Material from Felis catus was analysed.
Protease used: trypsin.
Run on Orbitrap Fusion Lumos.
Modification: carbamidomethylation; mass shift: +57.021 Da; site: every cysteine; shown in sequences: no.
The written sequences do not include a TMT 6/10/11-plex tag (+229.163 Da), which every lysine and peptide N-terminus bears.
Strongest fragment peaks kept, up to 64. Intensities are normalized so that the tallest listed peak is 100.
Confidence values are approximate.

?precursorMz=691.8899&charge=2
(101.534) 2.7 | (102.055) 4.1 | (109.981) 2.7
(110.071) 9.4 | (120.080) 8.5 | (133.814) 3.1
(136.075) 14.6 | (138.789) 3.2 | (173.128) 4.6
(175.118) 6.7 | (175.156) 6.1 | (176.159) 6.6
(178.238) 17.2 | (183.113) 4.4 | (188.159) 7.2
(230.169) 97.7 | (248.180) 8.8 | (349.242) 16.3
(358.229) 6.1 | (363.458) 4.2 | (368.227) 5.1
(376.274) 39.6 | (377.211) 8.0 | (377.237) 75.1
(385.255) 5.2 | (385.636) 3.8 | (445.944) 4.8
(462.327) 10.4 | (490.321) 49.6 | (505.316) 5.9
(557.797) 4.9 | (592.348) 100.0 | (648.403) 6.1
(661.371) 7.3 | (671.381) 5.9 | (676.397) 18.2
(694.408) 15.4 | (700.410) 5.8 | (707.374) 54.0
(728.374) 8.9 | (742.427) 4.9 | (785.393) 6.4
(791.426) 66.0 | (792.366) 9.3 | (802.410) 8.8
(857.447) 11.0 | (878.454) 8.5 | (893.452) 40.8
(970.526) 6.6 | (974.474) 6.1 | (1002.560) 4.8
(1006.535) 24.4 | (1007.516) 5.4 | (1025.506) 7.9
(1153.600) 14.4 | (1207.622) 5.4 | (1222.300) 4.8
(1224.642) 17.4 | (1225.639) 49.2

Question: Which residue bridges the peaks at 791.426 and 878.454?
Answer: The interval measures 87.028 and matches serine (S), residue mass 87.032.

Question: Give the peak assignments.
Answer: imm(E) 102.06, imm(F) 120.08, cleaved tag 230.17, a1 349.24, y1 376.27, b1 377.24, a2 462.33, b2 490.32, y2 505.32, y3 592.35, a3 648.40, b3 676.40, y4 707.37, b4 791.43, b5 878.45, y5 893.45, y6 1006.54

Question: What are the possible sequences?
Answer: FIWN(deam)SEK (prob. 99%)

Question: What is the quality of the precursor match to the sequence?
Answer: Theory gives m/z 691.8897; the error is then +0.4 ppm.